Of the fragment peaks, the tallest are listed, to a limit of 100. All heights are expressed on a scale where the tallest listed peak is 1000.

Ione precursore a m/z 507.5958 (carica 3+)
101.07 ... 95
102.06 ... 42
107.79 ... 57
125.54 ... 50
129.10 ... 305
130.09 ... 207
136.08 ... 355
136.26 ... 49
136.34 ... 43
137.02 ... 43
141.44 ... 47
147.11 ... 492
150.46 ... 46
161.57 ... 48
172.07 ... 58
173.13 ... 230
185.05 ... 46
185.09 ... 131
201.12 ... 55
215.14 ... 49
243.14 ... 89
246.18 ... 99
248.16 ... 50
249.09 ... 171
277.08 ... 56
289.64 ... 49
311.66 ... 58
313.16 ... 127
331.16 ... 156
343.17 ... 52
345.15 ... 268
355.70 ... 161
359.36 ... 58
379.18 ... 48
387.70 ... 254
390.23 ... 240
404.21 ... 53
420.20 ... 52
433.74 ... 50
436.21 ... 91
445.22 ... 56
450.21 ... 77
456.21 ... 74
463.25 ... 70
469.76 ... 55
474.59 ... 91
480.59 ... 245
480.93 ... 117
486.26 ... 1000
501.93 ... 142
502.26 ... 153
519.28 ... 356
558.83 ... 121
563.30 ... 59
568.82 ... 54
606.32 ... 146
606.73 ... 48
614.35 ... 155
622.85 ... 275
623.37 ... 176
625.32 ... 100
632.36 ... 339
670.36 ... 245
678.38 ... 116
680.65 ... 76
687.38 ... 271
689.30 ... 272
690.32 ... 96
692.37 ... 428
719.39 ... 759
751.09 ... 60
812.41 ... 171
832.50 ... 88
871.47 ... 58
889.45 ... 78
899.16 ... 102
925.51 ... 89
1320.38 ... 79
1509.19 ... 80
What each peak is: 147.11 = y1 +K, 246.18 = y2 +V, 390.23 = y4 +GS, 519.28 = y5 +E, 632.36 = y6 +L, 719.39 = y7 +S, 558.83 = y10²⁺ +RQI, 622.85 = y11²⁺ +Q, 687.38 = y12²⁺ +E, 277.08 = b2 +M(+15.99)E, 689.30 = b5 +QRQ, 345.15 = b5²⁺, 445.22 = b7²⁺ +IS, 129.10 = y1-H2O, 130.09 = y1-NH3, 614.35 = y6-H2O, 436.21 = b7-H2O²⁺, 249.09 = a2, 486.26 = precursor-CH4SO³⁺, 501.93 = precursor-NH3³⁺, 101.07 = immonium Q, 102.06 = immonium E, 502.26 = precursor-NH3³⁺ iso1
Possible peptides:
* M(+15.99)EQRQISLEGSVK [99%]
Modified residues: oxidation on M1; Calculated monoisotopic mass: 1519.7664 Da; Precursor error: -0.6 ppm; Cleavages seen: 10 of 12; Taxon: Homo sapiens; Observed mass: 1519.766 Da; Order taken from the database: R4-Q5, G10-S11

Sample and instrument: Derived from Homo sapiens. The digesting enzyme was trypsin. The fragmentation method was HCD.